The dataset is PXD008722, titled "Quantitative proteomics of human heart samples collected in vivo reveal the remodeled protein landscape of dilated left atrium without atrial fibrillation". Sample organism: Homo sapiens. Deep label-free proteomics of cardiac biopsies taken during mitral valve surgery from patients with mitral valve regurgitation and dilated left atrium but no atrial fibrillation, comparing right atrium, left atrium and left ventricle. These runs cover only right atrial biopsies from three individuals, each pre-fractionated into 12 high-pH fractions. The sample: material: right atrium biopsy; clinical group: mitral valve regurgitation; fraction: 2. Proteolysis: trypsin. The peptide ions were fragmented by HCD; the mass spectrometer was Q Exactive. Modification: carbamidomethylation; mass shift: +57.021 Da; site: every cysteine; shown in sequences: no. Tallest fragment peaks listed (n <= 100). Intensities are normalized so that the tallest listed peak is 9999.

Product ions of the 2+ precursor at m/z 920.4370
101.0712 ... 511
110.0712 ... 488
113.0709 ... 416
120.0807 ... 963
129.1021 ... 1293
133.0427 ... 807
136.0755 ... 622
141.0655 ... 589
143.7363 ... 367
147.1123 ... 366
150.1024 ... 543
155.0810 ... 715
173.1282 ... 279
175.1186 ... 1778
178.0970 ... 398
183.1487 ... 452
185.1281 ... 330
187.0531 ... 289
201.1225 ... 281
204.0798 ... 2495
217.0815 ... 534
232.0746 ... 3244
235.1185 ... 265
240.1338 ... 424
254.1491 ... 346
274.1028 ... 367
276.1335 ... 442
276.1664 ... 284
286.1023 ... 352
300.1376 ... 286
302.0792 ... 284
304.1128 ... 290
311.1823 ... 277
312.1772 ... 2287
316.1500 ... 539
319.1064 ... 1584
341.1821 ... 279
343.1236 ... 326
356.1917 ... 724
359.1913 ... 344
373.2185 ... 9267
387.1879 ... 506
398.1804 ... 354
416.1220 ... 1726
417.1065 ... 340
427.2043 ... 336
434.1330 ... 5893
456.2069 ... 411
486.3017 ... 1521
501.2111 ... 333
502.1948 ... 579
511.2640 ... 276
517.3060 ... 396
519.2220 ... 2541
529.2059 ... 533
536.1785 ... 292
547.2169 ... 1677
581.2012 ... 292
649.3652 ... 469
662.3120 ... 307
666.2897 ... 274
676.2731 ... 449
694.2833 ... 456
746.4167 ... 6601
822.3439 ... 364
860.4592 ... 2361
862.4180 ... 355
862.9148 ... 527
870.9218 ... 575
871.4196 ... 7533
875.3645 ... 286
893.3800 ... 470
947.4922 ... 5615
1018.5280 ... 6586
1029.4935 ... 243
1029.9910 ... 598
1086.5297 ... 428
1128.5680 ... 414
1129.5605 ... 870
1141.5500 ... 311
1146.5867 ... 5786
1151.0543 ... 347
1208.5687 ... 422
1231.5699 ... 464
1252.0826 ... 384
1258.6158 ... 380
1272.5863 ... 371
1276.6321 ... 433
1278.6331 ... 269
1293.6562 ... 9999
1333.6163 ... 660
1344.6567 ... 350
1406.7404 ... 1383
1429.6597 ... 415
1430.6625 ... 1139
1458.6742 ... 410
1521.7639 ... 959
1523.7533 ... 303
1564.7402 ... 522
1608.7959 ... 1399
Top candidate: CASDIFQASNPYLPTR (confidence 0.99)
Mods: only the fixed ones | Mass error: -1.5 ppm | Matched intensity: 71% | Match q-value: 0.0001 | Source protein: Tripartite motif-containing protein 55 (TRIM55, Q9BYV6) | Organism: Homo sapiens | Measured neutral mass: 1838.859 Da
Annotated peaks: y1 (175.1186), y2 (276.1664), y3 (373.2185), y4 (486.3017), y5 (649.3652), y6 (746.4167), y7 (860.4592), y8 (947.4922), y9 (1018.5280), y10 (1146.5867), y11 (1293.6562), y12 (1406.7404), y13 (1521.7639), y14 (1608.7959), b2 (232.0746), b3 (319.1064), b4 (434.1330), b5 (547.2169), b6 (694.2833), b7 (822.3439), b8 (893.3800), y3-NH3 (356.1917), y10-H2O (1128.5680), y10-NH3 (1129.5605), y11-NH3 (1276.6321), b4-H2O (416.1220), b5-H2O (529.2059), b6-H2O (676.2731), b8-H2O (875.3645), a1 (133.0427), a2 (204.0798), a5 (519.2220), a6 (666.2897), int(ASD) (274.1028), int(FQ) (276.1335), int(SDI) (316.1500), int(ASDI) (387.1879), imm(Q) (101.0712), imm(F) (120.0807), imm(Y) (136.0755)